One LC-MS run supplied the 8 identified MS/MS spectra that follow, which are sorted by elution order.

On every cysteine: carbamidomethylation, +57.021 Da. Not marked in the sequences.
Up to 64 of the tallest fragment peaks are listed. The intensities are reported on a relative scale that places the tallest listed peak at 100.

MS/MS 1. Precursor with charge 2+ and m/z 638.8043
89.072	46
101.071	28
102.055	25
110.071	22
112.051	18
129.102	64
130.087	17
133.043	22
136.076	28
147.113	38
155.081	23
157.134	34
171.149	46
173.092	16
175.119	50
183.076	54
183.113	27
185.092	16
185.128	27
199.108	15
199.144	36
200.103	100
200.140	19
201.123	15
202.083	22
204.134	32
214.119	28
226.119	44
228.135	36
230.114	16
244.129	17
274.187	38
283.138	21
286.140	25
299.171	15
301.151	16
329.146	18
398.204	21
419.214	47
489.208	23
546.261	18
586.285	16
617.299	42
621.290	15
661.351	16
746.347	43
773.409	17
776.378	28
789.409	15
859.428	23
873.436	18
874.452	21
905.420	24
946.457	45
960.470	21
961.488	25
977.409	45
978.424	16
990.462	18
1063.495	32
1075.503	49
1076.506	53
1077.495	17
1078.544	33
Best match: AQESLEAQENR via the M+2 peak (99%)
Theoretical neutral mass: 1273.5899 Da; Intensity explained: 30%; From protein: Uncharacterized protein (GL50803_0016234, A8BRI2)
Peak labels: Q immonium at 101.07, E immonium at 102.06, y1 at 175.12, b2-17 at 183.08, b2 at 200.10, a3 at 301.15, b3 at 329.15, y4 at 546.26, y5 at 617.30, y6 at 746.35, y7 at 859.43, y8 at 946.46, y9 at 1075.50, y9 M+1 at 1076.51

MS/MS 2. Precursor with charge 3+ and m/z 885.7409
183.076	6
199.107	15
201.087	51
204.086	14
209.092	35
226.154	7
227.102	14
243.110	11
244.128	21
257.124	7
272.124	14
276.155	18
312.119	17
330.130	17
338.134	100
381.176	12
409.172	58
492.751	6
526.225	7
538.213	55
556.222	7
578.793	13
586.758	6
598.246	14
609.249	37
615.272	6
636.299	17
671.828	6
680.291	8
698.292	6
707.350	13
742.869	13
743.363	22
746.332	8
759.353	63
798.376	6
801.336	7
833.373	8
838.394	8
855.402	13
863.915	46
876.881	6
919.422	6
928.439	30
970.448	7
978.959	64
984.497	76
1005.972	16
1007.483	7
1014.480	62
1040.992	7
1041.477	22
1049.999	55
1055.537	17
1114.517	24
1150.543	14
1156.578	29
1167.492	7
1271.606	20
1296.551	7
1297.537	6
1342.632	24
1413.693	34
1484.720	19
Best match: EPEAEAATENQAAADTAPKPEQEEK via the M+1 peak (99%)
Theoretical neutral mass: 2653.1991 Da; Intensity explained: 88%; From protein: Uncharacterized protein (GL50803_0023004, A8BGN4)
Peak labels: internal EA-18 at 183.08, a2 at 199.11, internal EA at 201.09, b2-18 at 209.09, internal PK at 226.15, b2 at 227.10, internal NQ at 243.11, internal AAT at 244.13, internal AEA at 272.12, y2 at 276.16, internal EAE-18 at 312.12, internal EAE at 330.13, b3-18 at 338.13, b4-18 at 409.17, y8^2+ at 492.75, b5-18 at 538.21, b5 at 556.22, y10^2+ at 578.79, b6-18 at 609.25, y11^2+ at 636.30, y12^2+ at 671.83, b7-18 at 680.29, b7 at 698.29, y13^2+ at 707.35, y14^2+ at 742.87, y6 at 759.35, y15-17^2+ at 798.38, y16-17^2+ at 855.40, y16^2+ at 863.92, y17-18^2+ at 919.42, y17^2+ at 928.44, y18-17^2+ at 970.45, y18^2+ at 978.96, y8 at 984.50, y19-17^2+ at 1005.97, y19^2+ at 1014.48, y20-18^2+ at 1040.99, y20-17^2+ at 1041.48, y20^2+ at 1050.00, y9 at 1055.54, y21^2+ at 1114.52, y10 at 1156.58, y11 at 1271.61, y12 at 1342.63, y13 at 1413.69, y14 at 1484.72

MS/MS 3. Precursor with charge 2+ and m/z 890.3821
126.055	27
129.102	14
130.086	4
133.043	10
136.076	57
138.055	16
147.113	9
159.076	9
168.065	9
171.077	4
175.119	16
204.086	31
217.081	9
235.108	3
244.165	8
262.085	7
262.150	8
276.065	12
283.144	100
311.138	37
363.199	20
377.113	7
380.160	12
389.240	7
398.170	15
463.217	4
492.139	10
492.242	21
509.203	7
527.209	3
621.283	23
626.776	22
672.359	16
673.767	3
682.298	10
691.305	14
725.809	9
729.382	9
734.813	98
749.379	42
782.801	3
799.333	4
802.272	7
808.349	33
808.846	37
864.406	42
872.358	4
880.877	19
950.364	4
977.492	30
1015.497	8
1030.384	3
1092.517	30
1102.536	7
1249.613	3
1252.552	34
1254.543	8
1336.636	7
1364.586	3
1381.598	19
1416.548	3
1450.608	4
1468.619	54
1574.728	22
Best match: YFSECDIDKEETSR via the M+1 peak (99%)
Theoretical neutral mass: 1777.7465 Da; Intensity explained: 78%; From protein: Uncharacterized protein (GL50803_002107, A8BH97)
Peak labels: C(cam) immonium at 133.04, Y immonium at 136.08, y1 at 175.12, internal SE at 217.08, internal FS at 235.11, y2 at 262.15, internal CD at 276.07, a2 at 283.14, b2 at 311.14, y3 at 363.20, internal SEC at 377.11, b3-18 at 380.16, b3 at 398.17, internal SECD at 492.14, y4 at 492.24, b4-18 at 509.20, b4 at 527.21, y5 at 621.28, y10^2+ at 626.78, y11-18^2+ at 682.30, y11^2+ at 691.31, y12-18^2+ at 725.81, y12^2+ at 734.81, y6 at 749.38, b6 at 802.27, y13^2+ at 808.35, y13^2+ M+1 at 808.85, y7 at 864.41, precursor-18^2+ at 880.88, y8 at 977.49, b8 at 1030.38, y9 at 1092.52, y10 at 1252.55, y11 at 1381.60, b11 at 1416.55, y12-18 at 1450.61, y12 at 1468.62

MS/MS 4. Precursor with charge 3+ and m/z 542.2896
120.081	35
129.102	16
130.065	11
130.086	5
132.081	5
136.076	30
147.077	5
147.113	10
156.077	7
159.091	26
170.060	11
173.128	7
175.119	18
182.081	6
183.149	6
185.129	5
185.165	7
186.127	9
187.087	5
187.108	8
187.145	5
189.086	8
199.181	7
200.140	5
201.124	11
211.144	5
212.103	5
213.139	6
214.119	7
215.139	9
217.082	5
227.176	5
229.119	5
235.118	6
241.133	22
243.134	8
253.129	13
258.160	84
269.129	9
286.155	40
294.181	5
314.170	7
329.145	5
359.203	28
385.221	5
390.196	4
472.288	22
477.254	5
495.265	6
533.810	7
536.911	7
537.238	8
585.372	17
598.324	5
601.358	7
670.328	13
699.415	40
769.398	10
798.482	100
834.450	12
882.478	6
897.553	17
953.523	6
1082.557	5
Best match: GDVGVIEALVTEHAGR via the M+2 peak (90%)
Theoretical neutral mass: 1621.8424 Da; Intensity explained: 6%; From protein: Ankyrin repeat protein 1 (GL50803_00101168, A8BA58)
Peak labels: y1 at 175.12, b4 at 329.15, y11^2+ at 598.32, y7 at 769.40, y8 at 882.48, b10 at 953.52, y10 at 1082.56

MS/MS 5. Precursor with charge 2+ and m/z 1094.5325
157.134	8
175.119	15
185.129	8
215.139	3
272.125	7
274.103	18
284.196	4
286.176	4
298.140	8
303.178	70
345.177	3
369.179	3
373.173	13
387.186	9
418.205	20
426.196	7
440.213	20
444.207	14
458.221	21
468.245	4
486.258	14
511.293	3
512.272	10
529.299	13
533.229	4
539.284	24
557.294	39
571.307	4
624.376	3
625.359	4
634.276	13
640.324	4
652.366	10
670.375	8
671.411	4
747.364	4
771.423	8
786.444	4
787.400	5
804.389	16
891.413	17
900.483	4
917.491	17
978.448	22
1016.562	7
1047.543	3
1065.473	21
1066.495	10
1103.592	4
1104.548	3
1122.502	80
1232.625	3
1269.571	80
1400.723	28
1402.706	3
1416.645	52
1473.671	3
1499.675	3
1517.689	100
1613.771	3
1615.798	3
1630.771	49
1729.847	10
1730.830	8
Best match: ALTGDVITFFGSSSGLTDDQR via the M+1 peak (99%)
Theoretical neutral mass: 2186.0491 Da; Intensity explained: 81%; From protein: Phasin superfamily protein (GL50803_0010016, A0A644F383)
Peak labels: a2 at 157.13, y1 at 175.12, b2 at 185.13, internal LT at 215.14, internal GDV at 272.13, internal TGD at 274.10, b3 at 286.18, y2 at 303.18, internal SSGL at 345.18, internal TGDV at 373.17, internal LTGD at 387.19, y3 at 418.21, b5-18 at 440.21, b5 at 458.22, a6 at 529.30, y4 at 533.23, b6-18 at 539.28, b6 at 557.29, y5 at 634.28, b7-18 at 652.37, b7 at 670.38, y6 at 747.36, b8 at 771.42, y7 at 804.39, y8 at 891.41, b9-18 at 900.48, y9 at 978.45, b10-18 at 1047.54, y10 at 1065.47, y11 at 1122.50, y12 at 1269.57, y13 at 1416.65, y14-18 at 1499.68, y14 at 1517.69, y15 at 1630.77, y16 at 1729.85

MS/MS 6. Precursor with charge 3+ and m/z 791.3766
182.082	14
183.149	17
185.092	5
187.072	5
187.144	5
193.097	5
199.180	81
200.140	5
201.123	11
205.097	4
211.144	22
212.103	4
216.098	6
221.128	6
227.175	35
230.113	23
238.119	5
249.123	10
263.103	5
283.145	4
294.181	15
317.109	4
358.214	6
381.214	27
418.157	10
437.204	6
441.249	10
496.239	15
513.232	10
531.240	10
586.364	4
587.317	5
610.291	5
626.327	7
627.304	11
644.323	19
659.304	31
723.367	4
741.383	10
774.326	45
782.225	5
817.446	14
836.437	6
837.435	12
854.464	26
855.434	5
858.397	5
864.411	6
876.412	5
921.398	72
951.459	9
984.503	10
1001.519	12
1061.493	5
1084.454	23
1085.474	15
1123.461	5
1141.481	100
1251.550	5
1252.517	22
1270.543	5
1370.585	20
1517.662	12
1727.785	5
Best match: IISDNTPLFTQGYFDYDSFK via the M+1 peak (99%)
Theoretical neutral mass: 2370.1056 Da; Intensity explained: 82%; From protein: Pyruvate-flavodoxin oxidoreductase (GL50803_0017063, A8B852)
Peak labels: internal PL-28 at 183.15, a2 at 199.18, internal IS at 201.12, internal PL at 211.14, internal TQ-18 at 212.10, internal NT at 216.10, internal FT-28 at 221.13, b2 at 227.18, internal TQ at 230.11, internal FT at 249.12, internal FD at 263.10, y2 at 294.18, internal SDN at 317.11, internal PLF at 358.21, y3 at 381.21, internal SDNT at 418.16, y4 at 496.24, internal PLFTQ at 587.32, b6-17 at 627.30, b6 at 644.32, y5 at 659.30, b7-18 at 723.37, b7 at 741.38, y6 at 774.33, b8-18 at 836.44, b8-17 at 837.44, b8 at 854.46, y14^2+ at 864.41, y7 at 921.40, b9-17 at 984.50, b9 at 1001.52, y8 at 1084.45, y9-18 at 1123.46, y9 at 1141.48, y10-18 at 1251.55, y10-17 at 1252.52, y11 at 1370.59, y12 at 1517.66, y14 at 1727.79

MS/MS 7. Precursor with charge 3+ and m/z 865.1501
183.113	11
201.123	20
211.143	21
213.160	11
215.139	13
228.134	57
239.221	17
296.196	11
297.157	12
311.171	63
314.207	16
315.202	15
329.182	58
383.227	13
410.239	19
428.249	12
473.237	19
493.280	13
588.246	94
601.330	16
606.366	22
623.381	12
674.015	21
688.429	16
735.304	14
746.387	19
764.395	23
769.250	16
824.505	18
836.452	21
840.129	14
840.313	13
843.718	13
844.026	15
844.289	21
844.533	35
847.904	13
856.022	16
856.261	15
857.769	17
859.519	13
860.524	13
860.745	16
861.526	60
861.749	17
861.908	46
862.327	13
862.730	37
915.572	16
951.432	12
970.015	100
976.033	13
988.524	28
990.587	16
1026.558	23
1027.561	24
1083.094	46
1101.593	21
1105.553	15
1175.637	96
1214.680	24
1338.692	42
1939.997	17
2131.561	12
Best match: LNTVILPLFDKYPEITEIAQFK via the M+1 peak (90%)
Theoretical neutral mass: 2591.4251 Da; Intensity explained: 42%; From protein: Leucine-rich repeat protein 1 virus receptor protein (GL50803_005795, A8BGG4)
Peak labels: b2 at 228.13, internal TVI-18 at 296.20, b3-18 at 311.17, internal TVI at 314.21, b3 at 329.18, b4-18 at 410.24, b4 at 428.25, internal PLFD at 473.24, y4 at 493.28, y5 at 606.37, internal PLFDKY at 764.40, y7 at 836.45, y16^2+ at 970.02, y17^2+ at 1026.56, y18^2+ at 1083.09, y10 at 1175.64, b21-18^2+ at 1214.68, y11 at 1338.69

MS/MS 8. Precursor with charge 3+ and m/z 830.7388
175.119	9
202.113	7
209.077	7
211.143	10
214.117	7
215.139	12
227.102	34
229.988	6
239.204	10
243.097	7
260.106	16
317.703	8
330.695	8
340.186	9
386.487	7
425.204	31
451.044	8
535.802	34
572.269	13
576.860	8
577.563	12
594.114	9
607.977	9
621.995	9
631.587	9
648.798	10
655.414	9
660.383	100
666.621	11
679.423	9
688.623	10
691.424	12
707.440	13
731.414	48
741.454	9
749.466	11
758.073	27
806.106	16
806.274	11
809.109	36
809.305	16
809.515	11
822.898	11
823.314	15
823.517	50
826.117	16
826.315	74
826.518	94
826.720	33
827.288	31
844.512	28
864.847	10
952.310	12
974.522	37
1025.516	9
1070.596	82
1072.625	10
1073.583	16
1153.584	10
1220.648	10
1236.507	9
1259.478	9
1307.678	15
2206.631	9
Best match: VNSNPMAIMGAMSDPELAPIFQR via the M+1 peak (90%)
Theoretical neutral mass: 2488.1913 Da; Intensity explained: 28%; From protein: Small glutamine-rich tetratricopeptide repeat-containing protein (GL50803_007287, A8BAM0)
Peak labels: y1 at 175.12, b2 at 214.12, internal MGA at 260.11, y5^2+ at 330.70, internal PEL at 340.19, y9^2+ at 535.80, y5 at 660.38, y6 at 731.41, y15-18^2+ at 822.90, y7 at 844.51, y9 at 1070.60

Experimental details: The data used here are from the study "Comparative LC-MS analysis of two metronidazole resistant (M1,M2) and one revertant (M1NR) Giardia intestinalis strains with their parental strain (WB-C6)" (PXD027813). Derived from Giardia lamblia ATCC 50803. Trophozoites grown to 80% confluence in TYI-S-33, PBS-washed pellets lysed in octyl glucopyranoside/6 M urea, reduced, alkylated, on-filter trypsin digest; label-free 150 min C18 reversed-phase gradient on Q Exactive Plus Orbitrap. Sample conditions: material: trophozoite cells; medium: TYI-S-33; strain: WB-C6; genotype: parental, metronidazole sensitive. The digesting enzyme was trypsin. For these measurements the instrument was Q Exactive Plus and fragmentation was done by HCD.